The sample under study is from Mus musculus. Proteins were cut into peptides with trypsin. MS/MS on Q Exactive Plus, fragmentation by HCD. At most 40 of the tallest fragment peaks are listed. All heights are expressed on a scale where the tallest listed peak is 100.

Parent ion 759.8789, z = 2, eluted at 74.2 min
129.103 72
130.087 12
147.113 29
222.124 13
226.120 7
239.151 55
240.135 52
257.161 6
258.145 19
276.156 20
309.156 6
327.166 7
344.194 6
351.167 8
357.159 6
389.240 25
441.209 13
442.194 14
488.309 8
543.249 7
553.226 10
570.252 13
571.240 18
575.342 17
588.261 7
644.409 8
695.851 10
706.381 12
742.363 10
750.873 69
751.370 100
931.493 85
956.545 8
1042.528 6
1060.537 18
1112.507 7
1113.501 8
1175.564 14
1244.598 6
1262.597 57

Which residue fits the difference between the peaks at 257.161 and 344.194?
That is a gap of 87.033, so it matches serine (S) (residue mass 87.032).

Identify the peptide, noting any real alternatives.
1. QKSDEPQMSVLEK - 0.99

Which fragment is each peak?
751.370 → p-NH3^2
931.493 → y8
129.103 → y1-H2O
750.873 → p-H2O^2
1262.597 → y11
239.151 → b2-H2O
240.135 → b2-NH3
147.113 → y1
389.240 → y3
276.156 → y2
258.145 → y2-H2O
1060.537 → y9
571.240 → b5-NH3
575.342 → y5
442.194 → b4-NH3
1175.564 → y10
441.209 → b4-H2O
570.252 → b5-H2O
130.087 → y1-NH3
706.381 → y6
695.851 → y12^2
488.309 → y4
1113.501 → b10-H2O M+1
226.120 → PQ internal
588.261 → b5
1112.507 → b10-H2O
327.166 → b3-NH3
344.194 → b3
1042.528 → y9-H2O
257.161 → b2
357.159 → PQM internal

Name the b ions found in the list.
b2, b3 and b5.